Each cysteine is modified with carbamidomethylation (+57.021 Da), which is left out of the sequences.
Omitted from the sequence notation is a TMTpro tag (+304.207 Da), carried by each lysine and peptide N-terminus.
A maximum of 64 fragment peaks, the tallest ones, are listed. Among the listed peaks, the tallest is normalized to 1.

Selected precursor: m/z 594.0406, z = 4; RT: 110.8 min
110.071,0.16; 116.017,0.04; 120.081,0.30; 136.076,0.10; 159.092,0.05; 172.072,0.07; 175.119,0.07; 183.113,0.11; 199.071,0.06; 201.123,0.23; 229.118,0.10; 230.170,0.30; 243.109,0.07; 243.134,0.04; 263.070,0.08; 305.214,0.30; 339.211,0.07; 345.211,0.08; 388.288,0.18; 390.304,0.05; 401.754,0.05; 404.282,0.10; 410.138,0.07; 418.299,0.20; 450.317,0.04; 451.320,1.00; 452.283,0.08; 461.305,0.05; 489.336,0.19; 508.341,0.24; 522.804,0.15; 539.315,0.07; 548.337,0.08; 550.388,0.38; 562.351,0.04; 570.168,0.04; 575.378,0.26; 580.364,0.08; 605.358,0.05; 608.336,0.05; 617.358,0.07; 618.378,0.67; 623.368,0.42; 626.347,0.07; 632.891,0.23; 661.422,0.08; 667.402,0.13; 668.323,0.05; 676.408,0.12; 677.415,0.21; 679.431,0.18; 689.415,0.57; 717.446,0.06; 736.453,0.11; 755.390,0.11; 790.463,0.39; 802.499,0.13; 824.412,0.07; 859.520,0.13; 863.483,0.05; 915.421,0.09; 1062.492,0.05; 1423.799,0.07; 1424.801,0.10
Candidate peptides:
#1 FSSECFM[Oxidation]DLVCPEK (99%)
Modified residues: oxidation on M7
Molecular formula: C91[13C]14H163N19[15N]4O32S3
Theoretical neutral mass: 2372.1348 Da
Precursor error: -0.6 ppm
Share of listed intensity explained: 27%
Bonds covered: 9 of 13
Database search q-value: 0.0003
Organism: Homo sapiens
Order not shown by the fragments: M7-C11
Explained peaks:
110.071,0.16 [?]; 116.017,0.04 [?]; 120.081,0.30 [immonium F]; 136.076,0.10 [?]; 159.092,0.05 [?]; 172.072,0.07 [?]; 175.119,0.07 [?]; 183.113,0.11 [?]; 199.071,0.06 [?]; 201.123,0.23 [?]; 229.118,0.10 [?]; 230.170,0.30 [?]; 243.109,0.07 [?]; 243.134,0.04 [?]; 263.070,0.08 [?]; 305.214,0.30 [whole tag]; 339.211,0.07 [y3^2]; 345.211,0.08 [?]; 388.288,0.18 [?]; 390.304,0.05 [?]; 401.754,0.05 [?]; 404.282,0.10 [?]; 410.138,0.07 [int(FM[Oxidation]D)]; 418.299,0.20 [?]; 450.317,0.04 [?]; 451.320,1.00 [y1]; 452.283,0.08 [b1]; 461.305,0.05 [?]; 489.336,0.19 [?]; 508.341,0.24 [?]; 522.804,0.15 [?]; 539.315,0.07 [b2]; 548.337,0.08 [?]; 550.388,0.38 [?]; 562.351,0.04 [y2-H2O]; 570.168,0.04 [int(CFM[Oxidation]D)]; 575.378,0.26 [?]; 580.364,0.08 [y2]; 605.358,0.05 [?]; 608.336,0.05 [b3-H2O]; 617.358,0.07 [?]; 618.378,0.67 [?]; 623.368,0.42 [?]; 626.347,0.07 [b3]; 632.891,0.23 [?]; 661.422,0.08 [?]; 667.402,0.13 [?]; 668.323,0.05 [?]; 676.408,0.12 [?]; 677.415,0.21 [y3]; 679.431,0.18 [?]; 689.415,0.57 [?]; 717.446,0.06 [?]; 736.453,0.11 [?]; 755.390,0.11 [b4]; 790.463,0.39 [?]; 802.499,0.13 [?]; 824.412,0.07 [?]; 859.520,0.13 [?]; 863.483,0.05 [?]; 915.421,0.09 [b5]; 1062.492,0.05 [b6]; 1423.799,0.07 [?]; 1424.801,0.10 [?]
Probable second peptide in the scan: VVDALGNAIDGK (3+), giving y2 508.341, b3 618.378, y3 623.368, b4 689.415, y4 736.453, b5 802.499, b6 859.520

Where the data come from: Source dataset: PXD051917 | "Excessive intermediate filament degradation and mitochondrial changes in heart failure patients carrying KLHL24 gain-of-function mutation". Source species: Homo sapiens. The peptides come from proteins digested with trypsin. Note that the data were acquired on Orbitrap Exploris 480 with HCD fragmentation.